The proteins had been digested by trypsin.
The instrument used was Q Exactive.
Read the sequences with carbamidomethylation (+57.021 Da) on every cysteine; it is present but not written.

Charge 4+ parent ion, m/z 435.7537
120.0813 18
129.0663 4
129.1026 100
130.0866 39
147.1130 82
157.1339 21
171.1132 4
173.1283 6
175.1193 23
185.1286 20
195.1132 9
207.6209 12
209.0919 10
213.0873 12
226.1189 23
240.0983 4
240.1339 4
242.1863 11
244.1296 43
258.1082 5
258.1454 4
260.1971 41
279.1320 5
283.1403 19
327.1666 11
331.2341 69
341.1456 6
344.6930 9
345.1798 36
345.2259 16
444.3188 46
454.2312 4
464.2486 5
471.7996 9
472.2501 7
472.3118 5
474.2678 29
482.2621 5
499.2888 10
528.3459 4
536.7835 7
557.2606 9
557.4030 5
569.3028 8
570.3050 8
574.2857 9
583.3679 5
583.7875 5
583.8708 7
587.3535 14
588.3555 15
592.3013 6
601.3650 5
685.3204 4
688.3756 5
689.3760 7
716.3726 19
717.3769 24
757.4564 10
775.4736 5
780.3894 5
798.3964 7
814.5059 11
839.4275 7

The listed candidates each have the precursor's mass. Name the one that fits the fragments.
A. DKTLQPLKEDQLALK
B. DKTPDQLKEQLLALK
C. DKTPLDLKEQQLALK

Best fit: B
Matched fragment ions of the b and y series: 6 for A, 15 for B and 6 for C.

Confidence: very strong, 99%
Assigned peaks:
- 129.1026: y1-H2O
- 130.0866: y1-NH3
- 147.1130: y1
- 157.1339: internal LA-CO
- 185.1286: internal LA
- 213.0873: internal PD
- 226.1189: b2-H2O
- 240.0983: internal EQ-H2O
- 240.1339: internal KE-H2O
- 242.1863: y2-H2O
- 244.1296: b2
- 258.1082: internal EQ
- 258.1454: internal KE
- 260.1971: y2
- 279.1320: b5(2+)
- 327.1666: b3-H2O
- 331.2341: y3
- 341.1456: internal PDQ
- 345.1798: b3
- 444.3188: y4
- 454.2312: internal PDQL
- 471.7996: y8(2+)
- 499.2888: internal QLKE
- 528.3459: y9(2+)
- 557.2606: b5
- 557.4030: y5
- 583.3679: y10-H2O(2+)
- 583.7875: b10-NH3(2+)
- 592.3013: b10(2+)
- 685.3204: b6
- 780.3894: b7-H2O
- 798.3964: b7
- 814.5059: y7